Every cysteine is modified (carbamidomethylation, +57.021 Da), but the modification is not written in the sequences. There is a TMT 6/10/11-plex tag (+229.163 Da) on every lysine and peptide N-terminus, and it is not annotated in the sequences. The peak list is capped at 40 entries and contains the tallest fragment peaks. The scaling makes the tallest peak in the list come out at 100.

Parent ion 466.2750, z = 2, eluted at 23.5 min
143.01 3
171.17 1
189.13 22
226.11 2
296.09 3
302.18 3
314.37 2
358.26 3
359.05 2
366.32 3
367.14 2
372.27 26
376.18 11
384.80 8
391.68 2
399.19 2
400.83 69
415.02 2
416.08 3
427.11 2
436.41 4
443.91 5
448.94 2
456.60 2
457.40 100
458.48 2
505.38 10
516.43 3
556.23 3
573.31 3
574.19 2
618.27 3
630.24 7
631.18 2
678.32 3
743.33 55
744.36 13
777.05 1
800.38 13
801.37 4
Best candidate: GAGTGGLGL 99%
Modifications: only the fixed ones
Molecular formula: C37[13C]4H71N10[15N]O13
Theoretical neutral mass: 930.5337 Da
Bond coverage: 6 of 8
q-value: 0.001
Termini: one end was not made by the enzyme
Peak identities: 189.13 -> y_2, 302.18 -> y_3, 416.08 -> y_5, 358.26 -> b_2, 516.43 -> b_4, 573.31 -> b_5, 630.24 -> b_6, 743.33 -> b_7, 800.38 -> b_8, 457.40 -> p-H2O^2, 631.18 -> b_6 isotope, 744.36 -> b_7 isotope, 801.37 -> b_8 isotope

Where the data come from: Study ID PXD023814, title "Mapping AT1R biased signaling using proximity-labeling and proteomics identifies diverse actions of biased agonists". Sample organism: Homo sapiens. The study maps proteins near the angiotensin II type 1 receptor (AT1R) after stimulation with six ligands of different bias (full agonist, partial agonist, G protein-biased and beta-arrestin-biased agonists) at 90 s, 10 min and 60 min, using APEX peroxidase proximity labeling in receptor-overexpressing cells. Biotinylated proteins were enriched and quantified by multiplexed TMT proteomics, with four independent experiments per time point. Experimental condition: material: cells (streptavidin-enriched proximity-labeled proteins); genotype: doxycycline-inducible AT1R-APEX overexpression; extract: biotin-streptavidin enrichment; method: TMT multiplexed labeling, Orbitrap. The proteins were cleaved with trypsin. Precursor fragmentation: CID. Fragment tolerance: 0.5 m/z.